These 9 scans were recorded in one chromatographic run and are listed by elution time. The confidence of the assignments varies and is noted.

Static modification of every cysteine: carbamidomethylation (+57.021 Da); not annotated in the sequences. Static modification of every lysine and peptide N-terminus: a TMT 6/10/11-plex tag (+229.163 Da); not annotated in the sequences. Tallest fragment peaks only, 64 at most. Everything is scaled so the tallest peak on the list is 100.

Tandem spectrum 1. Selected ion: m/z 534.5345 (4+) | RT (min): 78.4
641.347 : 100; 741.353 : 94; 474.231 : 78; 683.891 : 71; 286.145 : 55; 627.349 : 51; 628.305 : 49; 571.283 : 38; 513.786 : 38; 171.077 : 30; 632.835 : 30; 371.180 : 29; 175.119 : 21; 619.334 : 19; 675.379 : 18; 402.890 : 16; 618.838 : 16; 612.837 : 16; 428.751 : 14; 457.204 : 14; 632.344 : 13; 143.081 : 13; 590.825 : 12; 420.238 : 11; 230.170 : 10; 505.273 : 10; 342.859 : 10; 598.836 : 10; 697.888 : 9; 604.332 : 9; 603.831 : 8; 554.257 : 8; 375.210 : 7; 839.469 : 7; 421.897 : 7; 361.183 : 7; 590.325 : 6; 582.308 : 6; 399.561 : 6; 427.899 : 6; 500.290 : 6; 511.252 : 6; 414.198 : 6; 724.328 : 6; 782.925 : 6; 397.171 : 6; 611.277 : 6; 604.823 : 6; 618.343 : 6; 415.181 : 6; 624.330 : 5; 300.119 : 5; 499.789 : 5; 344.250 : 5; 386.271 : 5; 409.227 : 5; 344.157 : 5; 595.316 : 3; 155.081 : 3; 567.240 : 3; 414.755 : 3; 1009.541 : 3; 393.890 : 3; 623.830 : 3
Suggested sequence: RGARGEP[Oxidation]GPTGLP[Oxidation]GPP[Oxidation]GER
Confidence: 75%
Fragment assignments: {"b11++": 641.347, "y7": 741.353, "y4": 474.231, "y5++": 286.145, "y6": 628.305, "y5": 571.283, "b8++": 513.786, "P[Oxidation]G internal": 171.077, "b11-NH3++": 632.835, "y7++": 371.180, "y1": 175.119, "b10++": 612.837, "b6++": 428.751, "y4-NH3": 457.204, "b11-H2O++": 632.344, "P[Oxidation]G-CO internal": 143.081, "b6-NH3++": 420.238, "whole tag": 230.170, "b8-NH3++": 505.273, "b8+++": 342.859, "b12++": 697.888, "b10-H2O++ isotope": 604.332, "b10-H2O++": 603.831, "y5-NH3": 554.257, "b9+++": 375.210, "b6-NH3": 839.469, "y3": 361.183, "b11+++": 427.899, "y7-NH3": 724.328, "b14++": 782.925, "EP[Oxidation]GP internal": 397.171, "y6-NH3": 611.277, "GEP[Oxidation] internal": 300.119, "b1": 386.271, "y3-NH3": 344.157, "GP internal": 155.081, "P[Oxidation]GPP[Oxidation]GE internal": 567.240, "b8-NH3": 1009.541}

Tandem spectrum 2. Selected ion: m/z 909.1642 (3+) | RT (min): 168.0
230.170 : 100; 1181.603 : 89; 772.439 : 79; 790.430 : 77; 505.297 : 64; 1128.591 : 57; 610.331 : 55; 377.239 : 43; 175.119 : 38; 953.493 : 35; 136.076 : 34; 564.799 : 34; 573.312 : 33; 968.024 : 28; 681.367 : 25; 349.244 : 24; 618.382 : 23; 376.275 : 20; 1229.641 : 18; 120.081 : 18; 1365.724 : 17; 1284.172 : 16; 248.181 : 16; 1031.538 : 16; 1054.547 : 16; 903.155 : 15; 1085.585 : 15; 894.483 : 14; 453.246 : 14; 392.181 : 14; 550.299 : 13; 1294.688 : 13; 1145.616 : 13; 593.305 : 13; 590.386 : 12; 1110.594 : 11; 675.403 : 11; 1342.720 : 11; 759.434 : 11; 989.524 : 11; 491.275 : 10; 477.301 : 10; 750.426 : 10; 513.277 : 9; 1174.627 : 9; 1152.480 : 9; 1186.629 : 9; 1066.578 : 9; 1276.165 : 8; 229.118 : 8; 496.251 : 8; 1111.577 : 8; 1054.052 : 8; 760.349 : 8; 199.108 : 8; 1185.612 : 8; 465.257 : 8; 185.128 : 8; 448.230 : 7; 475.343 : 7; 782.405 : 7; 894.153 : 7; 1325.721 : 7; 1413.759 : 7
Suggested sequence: FQIGDYLDIAITPPNRAPPPSGR as its M+1 isotope
Confidence: 99%
Fragment assignments: {"whole tag": 230.170, "b8": 1181.603, "y15++": 772.439, "b5": 790.430, "b2": 505.297, "y11-NH3": 1128.591, "y6": 610.331, "b1": 377.239, "y1": 175.119, "b6": 953.493, "immonium Y": 136.076, "y11-NH3++": 564.799, "y11++": 573.312, "y18++": 968.024, "y7": 681.367, "a1": 349.244, "b3": 618.382, "y12-NH3": 1229.641, "immonium F": 120.081, "b10": 1365.724, "y10-NH3": 1031.538, "y20++ isotope": 1054.547, "parent-NH3+++": 903.155, "DYL internal": 392.181, "b9": 1294.688, "y11": 1145.616, "y6-NH3": 593.305, "a3": 590.386, "y21++": 1110.594, "b4": 675.403, "y13-NH3": 1342.720, "a2": 477.301, "y5": 513.277, "y22++": 1174.627, "b7": 1066.578, "LD internal": 229.118, "y5-NH3": 496.251, "y20++": 1054.052, "TP internal": 199.108, "PPNR internal": 465.257, "IA internal": 185.128, "y14-NH3": 1413.759}

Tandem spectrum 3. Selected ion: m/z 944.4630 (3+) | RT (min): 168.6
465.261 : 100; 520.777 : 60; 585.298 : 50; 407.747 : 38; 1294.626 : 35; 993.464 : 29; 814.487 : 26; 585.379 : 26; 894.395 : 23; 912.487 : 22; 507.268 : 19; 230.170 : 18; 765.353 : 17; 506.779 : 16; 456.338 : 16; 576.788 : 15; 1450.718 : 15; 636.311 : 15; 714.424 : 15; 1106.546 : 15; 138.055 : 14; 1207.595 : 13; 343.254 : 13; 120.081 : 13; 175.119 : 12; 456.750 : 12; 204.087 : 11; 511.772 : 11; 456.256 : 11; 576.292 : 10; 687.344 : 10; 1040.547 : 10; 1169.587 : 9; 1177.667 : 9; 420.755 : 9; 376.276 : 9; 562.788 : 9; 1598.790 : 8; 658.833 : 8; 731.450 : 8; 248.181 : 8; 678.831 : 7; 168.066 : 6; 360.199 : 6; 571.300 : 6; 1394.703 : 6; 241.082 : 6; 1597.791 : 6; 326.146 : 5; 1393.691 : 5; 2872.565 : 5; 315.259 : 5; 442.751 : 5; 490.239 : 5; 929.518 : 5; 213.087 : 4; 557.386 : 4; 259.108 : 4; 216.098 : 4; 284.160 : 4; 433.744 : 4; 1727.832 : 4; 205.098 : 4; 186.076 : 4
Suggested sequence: LLEEM[Oxidation]DQEFGVSTLVEEEFGQR as its M+1 isotope
Confidence: 99%
Fragment assignments: {"y11": 1294.626, "y8": 993.464, "b3": 585.379, "y7": 894.395, "b6-CH4SO": 912.487, "y4": 507.268, "whole tag": 230.170, "y6": 765.353, "b2": 456.338, "y13": 1450.718, "y5": 636.311, "b4": 714.424, "y9": 1106.546, "y10": 1207.595, "b1": 343.254, "immonium F": 120.081, "y1": 175.119, "b7-CH4SO": 1040.547, "b8-CH4SO": 1169.587, "y14 isotope": 1598.790, "y3": 360.199, "y12 isotope": 1394.703, "y14": 1597.791, "y12": 1393.691, "a1": 315.259, "y4-NH3": 490.239, "a3": 557.386}

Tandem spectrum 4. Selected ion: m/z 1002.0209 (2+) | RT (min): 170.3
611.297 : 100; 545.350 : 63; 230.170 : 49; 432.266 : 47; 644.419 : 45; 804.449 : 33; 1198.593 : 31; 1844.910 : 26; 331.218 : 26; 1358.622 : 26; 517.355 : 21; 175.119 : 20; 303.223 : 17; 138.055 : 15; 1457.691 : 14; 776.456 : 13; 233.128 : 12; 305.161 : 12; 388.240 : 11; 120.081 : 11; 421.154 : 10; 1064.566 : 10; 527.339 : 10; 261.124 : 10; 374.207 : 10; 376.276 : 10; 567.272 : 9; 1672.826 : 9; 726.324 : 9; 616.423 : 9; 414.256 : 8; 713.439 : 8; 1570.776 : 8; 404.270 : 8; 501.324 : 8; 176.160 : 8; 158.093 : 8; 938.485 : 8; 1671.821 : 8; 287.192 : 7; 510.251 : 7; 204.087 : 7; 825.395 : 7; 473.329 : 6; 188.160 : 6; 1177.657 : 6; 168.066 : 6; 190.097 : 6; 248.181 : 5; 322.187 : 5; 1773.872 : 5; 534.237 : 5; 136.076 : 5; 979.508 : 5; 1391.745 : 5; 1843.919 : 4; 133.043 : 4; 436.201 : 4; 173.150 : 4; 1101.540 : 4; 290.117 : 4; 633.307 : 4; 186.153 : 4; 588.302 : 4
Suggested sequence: TTLVCPYLVDTGMFR as its M+1 isotope
Confidence: 99%
Fragment assignments: {"y5": 611.297, "b3": 545.350, "whole tag": 230.170, "b2": 432.266, "b4": 644.419, "b5": 804.449, "y10": 1198.593, "b1": 331.218, "y11": 1358.622, "a3": 517.355, "y1": 175.119, "a1": 303.223, "y12": 1457.691, "a5": 776.456, "PY-CO internal": 233.128, "y2-NH3": 305.161, "immonium F": 120.081, "CPY internal": 421.154, "b7": 1064.566, "b3-H2O": 527.339, "PY internal": 261.124, "PYL internal": 374.207, "y14 isotope": 1672.826, "y6": 726.324, "a4": 616.423, "b2-H2O": 414.256, "y13": 1570.776, "a2": 404.270, "y1-NH3": 158.093, "y8": 938.485, "y14": 1671.821, "y4": 510.251, "y7": 825.395, "b8": 1177.657, "y2": 322.187, "CPYL internal": 534.237, "immonium Y": 136.076, "b10": 1391.745, "immonium C(cam)": 133.043, "y3-NH3": 436.201, "y9": 1101.540, "TGM internal": 290.117, "PYLVD internal": 588.302}

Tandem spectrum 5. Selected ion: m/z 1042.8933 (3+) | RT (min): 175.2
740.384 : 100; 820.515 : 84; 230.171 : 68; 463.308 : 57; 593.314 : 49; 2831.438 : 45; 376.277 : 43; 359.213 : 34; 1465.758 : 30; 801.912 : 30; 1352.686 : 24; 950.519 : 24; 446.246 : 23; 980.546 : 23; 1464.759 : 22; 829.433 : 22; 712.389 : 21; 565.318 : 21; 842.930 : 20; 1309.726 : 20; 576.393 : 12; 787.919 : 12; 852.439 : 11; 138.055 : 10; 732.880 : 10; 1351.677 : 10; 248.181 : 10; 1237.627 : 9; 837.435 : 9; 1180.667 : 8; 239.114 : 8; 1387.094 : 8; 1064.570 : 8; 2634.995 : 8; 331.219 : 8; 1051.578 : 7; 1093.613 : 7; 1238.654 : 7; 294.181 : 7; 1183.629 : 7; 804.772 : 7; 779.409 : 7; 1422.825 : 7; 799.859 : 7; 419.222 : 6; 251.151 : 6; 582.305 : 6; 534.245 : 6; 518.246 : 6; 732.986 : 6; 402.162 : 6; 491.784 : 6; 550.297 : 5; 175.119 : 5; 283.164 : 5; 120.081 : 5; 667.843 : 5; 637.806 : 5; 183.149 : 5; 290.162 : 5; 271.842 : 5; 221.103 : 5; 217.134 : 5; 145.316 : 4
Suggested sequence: ESFFPLTEGNLHTIQSLCPFLSK as its M+3 isotope
Confidence: 95%
Fragment assignments: {"b4": 740.384, "y5": 820.515, "whole tag": 230.171, "y2": 463.308, "b3": 593.314, "y1": 376.277, "b1": 359.213, "b11 isotope": 1465.758, "b10 isotope": 1352.686, "b6": 950.519, "b2": 446.246, "y6": 980.546, "b11": 1464.759, "a4": 712.389, "a3": 565.318, "b13-H2O++": 842.930, "y3": 576.393, "b10": 1351.677, "b9": 1237.627, "b5": 837.435, "y8": 1180.667, "HT internal": 239.114, "a1": 331.219, "LH internal": 251.151, "LCPF internal": 518.246, "TEGN internal": 402.162, "immonium F": 120.081, "HT-H2O internal": 221.103}

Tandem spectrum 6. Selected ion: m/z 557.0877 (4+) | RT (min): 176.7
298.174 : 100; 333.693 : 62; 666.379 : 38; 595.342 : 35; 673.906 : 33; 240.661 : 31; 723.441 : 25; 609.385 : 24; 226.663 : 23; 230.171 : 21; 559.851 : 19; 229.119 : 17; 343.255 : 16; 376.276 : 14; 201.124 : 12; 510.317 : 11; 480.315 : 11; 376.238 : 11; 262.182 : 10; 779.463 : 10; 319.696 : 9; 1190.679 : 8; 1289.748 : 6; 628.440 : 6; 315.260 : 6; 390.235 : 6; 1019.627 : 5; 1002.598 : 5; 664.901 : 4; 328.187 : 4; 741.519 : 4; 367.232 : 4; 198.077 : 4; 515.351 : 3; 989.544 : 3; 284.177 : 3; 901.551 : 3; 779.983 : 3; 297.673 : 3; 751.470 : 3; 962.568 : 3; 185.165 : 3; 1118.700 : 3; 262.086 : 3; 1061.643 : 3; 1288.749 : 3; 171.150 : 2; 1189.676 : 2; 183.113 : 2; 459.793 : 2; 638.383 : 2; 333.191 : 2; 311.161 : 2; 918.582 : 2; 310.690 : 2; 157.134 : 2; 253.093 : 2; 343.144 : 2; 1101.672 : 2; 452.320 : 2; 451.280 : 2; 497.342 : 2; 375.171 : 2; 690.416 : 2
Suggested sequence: LHDAIVEVVTCLLRK as its M+1 isotope
Confidence: 99%
Fragment assignments: {"b3++": 298.174, "b4++": 333.693, "b4": 666.379, "b3": 595.342, "y9++": 673.906, "b2++": 240.661, "y10++": 723.441, "y8++": 609.385, "whole tag": 230.171, "y7++": 559.851, "VE internal": 229.119, "b1": 343.255, "y1": 376.276, "VT internal": 201.124, "y6++": 510.317, "b2": 480.315, "b5": 779.463, "b10-H2O isotope": 1289.748, "y3-NH3": 628.440, "a1": 315.260, "b5++": 390.235, "y6": 1019.627, "y6-NH3": 1002.598, "y9-H2O++": 664.901, "VEV internal": 328.187, "y4-NH3": 741.519, "y2-NH3": 515.351, "y5-NH3": 901.551, "y11++": 779.983, "a5": 751.470, "y7": 1118.700, "TC internal": 262.086, "b10-H2O": 1288.749, "VT-H2O internal": 183.113, "y5++": 459.793, "a4": 638.383, "y5": 918.582, "HD internal": 253.093, "y7-NH3": 1101.672, "a2": 452.320, "y5-NH3++": 451.280, "TCL internal": 375.171}

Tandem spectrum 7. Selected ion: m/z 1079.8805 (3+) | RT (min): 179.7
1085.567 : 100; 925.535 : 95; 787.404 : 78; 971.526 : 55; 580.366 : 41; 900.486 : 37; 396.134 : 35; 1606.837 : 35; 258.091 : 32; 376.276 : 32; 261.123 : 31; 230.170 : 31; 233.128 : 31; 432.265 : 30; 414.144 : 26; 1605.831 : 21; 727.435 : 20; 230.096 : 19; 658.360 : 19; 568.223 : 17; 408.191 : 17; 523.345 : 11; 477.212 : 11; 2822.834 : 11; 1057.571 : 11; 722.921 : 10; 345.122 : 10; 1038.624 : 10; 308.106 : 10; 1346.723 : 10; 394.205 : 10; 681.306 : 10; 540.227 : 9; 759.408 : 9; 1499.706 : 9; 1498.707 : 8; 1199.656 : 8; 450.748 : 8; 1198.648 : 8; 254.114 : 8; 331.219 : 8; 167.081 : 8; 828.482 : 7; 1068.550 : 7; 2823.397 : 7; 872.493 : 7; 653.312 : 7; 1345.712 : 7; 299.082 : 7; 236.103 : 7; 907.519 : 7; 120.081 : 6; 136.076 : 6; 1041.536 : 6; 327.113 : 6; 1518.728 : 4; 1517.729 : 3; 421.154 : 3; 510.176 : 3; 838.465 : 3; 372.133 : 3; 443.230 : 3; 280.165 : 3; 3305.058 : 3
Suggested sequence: TTPEEIANPCSSIPYFCLPTFGFK as its M+3 isotope
Confidence: 99%
Fragment assignments: {"b8": 1085.567, "y6": 925.535, "b5": 787.404, "b7": 971.526, "y3": 580.366, "b6": 900.486, "y11 isotope": 1606.837, "PC internal": 258.091, "y1": 376.276, "PY internal": 261.123, "whole tag": 230.170, "PY-CO internal": 233.128, "b2": 432.265, "y11": 1605.831, "y4": 727.435, "PC-CO internal": 230.096, "b4": 658.360, "PYFC internal": 568.223, "PYF internal": 408.191, "y2": 523.345, "a8": 1057.571, "PCS internal": 345.122, "y7": 1038.624, "FC internal": 308.106, "y9 isotope": 1346.723, "PYFCL internal": 681.306, "a5": 759.408, "b12-H2O isotope": 1499.706, "b12-H2O": 1498.707, "y8 isotope": 1199.656, "y8": 1198.648, "b1": 331.219, "y5": 828.482, "b8-NH3": 1068.550, "a6": 872.493, "y9": 1345.712, "y6-H2O": 907.519, "immonium F": 120.081, "immonium Y": 136.076, "PCS-H2O internal": 327.113, "NPC internal": 372.133}

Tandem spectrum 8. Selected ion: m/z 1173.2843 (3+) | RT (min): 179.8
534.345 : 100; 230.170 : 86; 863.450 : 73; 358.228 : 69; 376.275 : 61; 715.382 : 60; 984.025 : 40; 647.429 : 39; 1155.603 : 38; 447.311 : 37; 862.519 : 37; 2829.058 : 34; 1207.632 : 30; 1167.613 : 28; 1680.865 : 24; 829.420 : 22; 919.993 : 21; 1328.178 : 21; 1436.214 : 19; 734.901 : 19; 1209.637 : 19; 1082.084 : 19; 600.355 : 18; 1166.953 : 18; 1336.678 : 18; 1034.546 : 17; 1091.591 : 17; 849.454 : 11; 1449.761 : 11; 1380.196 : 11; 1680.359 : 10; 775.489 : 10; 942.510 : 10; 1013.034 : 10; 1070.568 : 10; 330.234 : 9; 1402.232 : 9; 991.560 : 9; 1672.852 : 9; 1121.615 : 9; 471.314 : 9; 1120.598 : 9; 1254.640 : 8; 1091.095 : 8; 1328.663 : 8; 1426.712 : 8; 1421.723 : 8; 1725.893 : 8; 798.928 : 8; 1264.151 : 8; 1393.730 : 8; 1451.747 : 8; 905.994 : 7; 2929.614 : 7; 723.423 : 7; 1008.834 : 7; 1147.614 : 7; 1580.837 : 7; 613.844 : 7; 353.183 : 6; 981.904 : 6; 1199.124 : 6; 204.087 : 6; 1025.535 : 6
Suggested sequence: QLEDNIQRLEQEIQTLESEESQISAK as its M+1 isotope
Confidence: 99%
Fragment assignments: {"y3": 534.345, "whole tag": 230.170, "b12++": 863.450, "b1": 358.228, "y1": 376.275, "b4": 715.382, "b14++": 984.025, "y4": 647.429, "b17++": 1155.603, "y2": 447.311, "y6": 862.519, "y9": 1207.632, "b5": 829.420, "b13++": 919.993, "b20++": 1328.178, "b10++": 734.901, "b8-NH3": 1209.637, "b16-H2O++": 1082.084, "b3": 600.355, "parent-H2O+++": 1166.953, "y10": 1336.678, "b15++": 1034.546, "b16++ isotope": 1091.591, "y11": 1449.761, "y5": 775.489, "b6": 942.510, "b7": 1070.568, "a1": 330.234, "y7": 991.560, "b2": 471.314, "y8": 1120.598, "b19-H2O++": 1254.640, "b16++": 1091.095, "b22-H2O++": 1426.712, "b12": 1725.893, "b11++": 798.928, "b8++": 613.844, "b18++": 1199.124, "b15-H2O++": 1025.535}

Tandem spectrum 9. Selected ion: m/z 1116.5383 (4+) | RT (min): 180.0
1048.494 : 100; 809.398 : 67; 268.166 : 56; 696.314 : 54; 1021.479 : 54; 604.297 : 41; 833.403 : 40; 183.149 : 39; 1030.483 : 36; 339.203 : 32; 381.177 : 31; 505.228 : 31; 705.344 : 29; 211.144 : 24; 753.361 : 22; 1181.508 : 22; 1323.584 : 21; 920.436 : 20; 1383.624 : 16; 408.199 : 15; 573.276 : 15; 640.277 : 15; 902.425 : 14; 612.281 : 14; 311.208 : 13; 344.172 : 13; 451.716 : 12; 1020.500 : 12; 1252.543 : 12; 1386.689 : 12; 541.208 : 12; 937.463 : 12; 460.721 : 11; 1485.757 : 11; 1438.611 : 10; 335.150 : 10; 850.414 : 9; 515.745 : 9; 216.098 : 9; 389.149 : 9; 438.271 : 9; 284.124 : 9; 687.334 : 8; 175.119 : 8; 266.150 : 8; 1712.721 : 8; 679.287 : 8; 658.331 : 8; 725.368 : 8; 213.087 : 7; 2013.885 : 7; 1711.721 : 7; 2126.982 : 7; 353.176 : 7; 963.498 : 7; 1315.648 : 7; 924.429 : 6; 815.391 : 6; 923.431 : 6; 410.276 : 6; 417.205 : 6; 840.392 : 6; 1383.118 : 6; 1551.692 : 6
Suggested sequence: CDVTQSQPLGAVPLPPADCVLSTLCLDAACPDLPTYCR as its M+3 isotope
Confidence: 99%
Fragment assignments: {"b7": 1048.494, "y6": 809.398, "PLG internal": 268.166, "y5": 696.314, "y8": 1021.479, "b3": 604.297, "b5": 833.403, "PL-CO internal": 183.149, "b7-H2O": 1030.483, "QPL internal": 339.203, "PPAD internal": 381.177, "b2": 505.228, "b4": 705.344, "PL internal": 211.144, "y9": 1181.508, "y11": 1323.584, "b6": 920.436, "y24++ isotope": 1383.624, "PPADCV internal": 640.277, "b6-H2O": 902.425, "a7": 1020.500, "y10": 1252.543, "b11": 1386.689, "PPADC internal": 541.208, "b12": 1485.757, "y12": 1438.611, "y2": 335.150, "QS internal": 216.098, "CLD internal": 389.149, "PLGAV internal": 438.271, "PAD internal": 284.124, "b4-H2O": 687.334, "y1": 175.119, "PPA internal": 266.150, "y14 isotope": 1712.721, "y5-NH3": 679.287, "PD internal": 213.087, "y14": 1711.721, "b10": 1315.648, "y7": 924.429, "b5-H2O": 815.391, "y24++": 1383.118, "y13": 1551.692}

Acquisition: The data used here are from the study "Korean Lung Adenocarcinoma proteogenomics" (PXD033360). The sample was obtained from Homo sapiens. Experimental condition: material: lung tissue; clinical group: never-smoker lung adenocarcinoma without EGFR or ALK alteration; extract: tryptic peptides, high-pH reversed-phase fraction, global proteome; fraction: 18. Digestion of the proteins employed trypsin. Instrument: Q Exactive (fragmentation by HCD).